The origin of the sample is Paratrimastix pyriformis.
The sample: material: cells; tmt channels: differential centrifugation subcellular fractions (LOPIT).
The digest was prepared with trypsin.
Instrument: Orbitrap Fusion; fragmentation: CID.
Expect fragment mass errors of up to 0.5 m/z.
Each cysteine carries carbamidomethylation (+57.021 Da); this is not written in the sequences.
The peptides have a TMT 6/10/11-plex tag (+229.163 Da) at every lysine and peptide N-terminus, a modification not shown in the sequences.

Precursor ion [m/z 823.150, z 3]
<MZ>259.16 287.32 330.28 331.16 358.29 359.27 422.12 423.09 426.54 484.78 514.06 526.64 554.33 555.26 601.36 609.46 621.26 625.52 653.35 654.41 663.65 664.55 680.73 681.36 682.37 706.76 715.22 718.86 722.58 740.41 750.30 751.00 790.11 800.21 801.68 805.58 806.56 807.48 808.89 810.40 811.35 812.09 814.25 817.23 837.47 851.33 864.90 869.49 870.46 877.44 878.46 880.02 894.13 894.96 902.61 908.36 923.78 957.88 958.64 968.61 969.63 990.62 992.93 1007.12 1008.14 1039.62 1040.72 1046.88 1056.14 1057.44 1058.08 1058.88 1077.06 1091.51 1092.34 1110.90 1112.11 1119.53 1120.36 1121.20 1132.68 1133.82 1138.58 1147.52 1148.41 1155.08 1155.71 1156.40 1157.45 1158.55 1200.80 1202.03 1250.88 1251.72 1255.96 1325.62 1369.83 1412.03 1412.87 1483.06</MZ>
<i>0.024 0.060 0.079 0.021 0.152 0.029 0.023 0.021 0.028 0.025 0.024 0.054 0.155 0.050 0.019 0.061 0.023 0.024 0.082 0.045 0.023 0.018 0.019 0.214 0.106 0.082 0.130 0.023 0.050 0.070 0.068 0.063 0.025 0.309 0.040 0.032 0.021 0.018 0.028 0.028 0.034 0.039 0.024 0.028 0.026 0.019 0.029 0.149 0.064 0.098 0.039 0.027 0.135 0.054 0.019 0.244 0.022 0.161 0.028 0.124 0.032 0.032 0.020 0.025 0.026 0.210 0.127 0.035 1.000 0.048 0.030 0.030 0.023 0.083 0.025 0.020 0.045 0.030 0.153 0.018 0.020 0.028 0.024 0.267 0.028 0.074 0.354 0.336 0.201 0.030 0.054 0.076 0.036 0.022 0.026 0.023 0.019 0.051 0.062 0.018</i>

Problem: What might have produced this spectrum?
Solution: GAPVVSEVAPNPLIGRPPVAAAR [high]

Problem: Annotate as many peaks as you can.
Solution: y16(2+) at 800.21, b22(2+) at 1147.52, y18(2+) at 908.36, y7 at 681.36, b9 at 1039.62, y19(2+) at 957.88, b4 at 554.33, b2 at 358.29, b7 at 869.49, b16(2+) at 894.13, y14(2+) at 715.22, b8 at 968.61, y7 M+1 at 682.37, y9-17 at 877.44, y22(2+) at 1091.51, b5 at 653.35, a2 at 330.28, b6 at 740.41, b7 M+1 at 870.46, y12(2+) at 609.46, b1 at 287.32, b4 M+1 at 555.26, b5 M+1 at 654.41, y9-17 M+1 at 878.46, b8 M+1 at 969.63, b2 M+1 at 359.27, y8 at 837.47, y20(2+) at 1007.12, a1 at 259.16

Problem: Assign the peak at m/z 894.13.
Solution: m/z 894.13 is b16(2+): the first 16 residues (GAPVVSEVAPNPLIGR), charge 2+.

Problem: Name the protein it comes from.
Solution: Viral a-type inclusion protein (PAPYR_11921, A0ABQ8U2U8), residues 1023 to 1045.

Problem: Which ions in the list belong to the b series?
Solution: b1, b2, b4, b5, b6, b7, b8, b9, b16 and b22.